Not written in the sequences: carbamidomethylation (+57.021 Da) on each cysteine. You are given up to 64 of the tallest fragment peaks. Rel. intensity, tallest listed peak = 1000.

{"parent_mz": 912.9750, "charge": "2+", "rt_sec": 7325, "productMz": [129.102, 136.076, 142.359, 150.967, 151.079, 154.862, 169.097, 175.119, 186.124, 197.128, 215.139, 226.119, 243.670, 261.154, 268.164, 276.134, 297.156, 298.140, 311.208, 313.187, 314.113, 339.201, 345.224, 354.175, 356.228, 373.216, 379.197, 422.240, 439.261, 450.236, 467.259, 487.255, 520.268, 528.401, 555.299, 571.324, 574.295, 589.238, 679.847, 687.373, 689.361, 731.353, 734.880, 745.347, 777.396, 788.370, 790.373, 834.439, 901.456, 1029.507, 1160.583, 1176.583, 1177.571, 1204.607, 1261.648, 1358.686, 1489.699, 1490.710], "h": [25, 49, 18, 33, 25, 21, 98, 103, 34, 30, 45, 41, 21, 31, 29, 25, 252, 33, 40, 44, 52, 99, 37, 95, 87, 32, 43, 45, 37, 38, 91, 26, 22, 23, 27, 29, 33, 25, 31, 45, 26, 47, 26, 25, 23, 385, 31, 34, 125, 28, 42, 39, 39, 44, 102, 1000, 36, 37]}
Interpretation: LGPAQPGPCLFLSNPTR (very high)
Modified residues: only the fixed ones; Monoisotopic mass: 1823.9352 Da; Explained intensity: 57%; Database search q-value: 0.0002; Protein's organism: Mus musculus; Precursor neutral mass: 1823.935 Da
Peak assignments:
1358.686 y12
297.156 PAQ internal
175.119 y1
1261.648 y11
339.201 b4
169.097 PA internal
354.175 GPAQ internal
467.259 b5
687.373 y6
1204.607 y10
226.119 QP internal
311.208 a4
450.236 b5-17
439.261 a5
834.439 y7
574.295 y5
373.216 y3
679.847 y12^2
268.164 b3
487.255 y4
734.880 y13-18^2

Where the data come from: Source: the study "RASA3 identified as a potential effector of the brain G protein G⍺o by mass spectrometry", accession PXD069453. The sample analysed here came from Mus musculus. Experimental condition: material: whole brain lysate immunoprecipitate; treatment: anti-Gαo IP, GTPγS; dose: 100 µM nucleotide; extract: gel plug in-gel tryptic digest. The digestion used trypsin. Which instrument and fragmentation? Q Exactive Plus and HCD.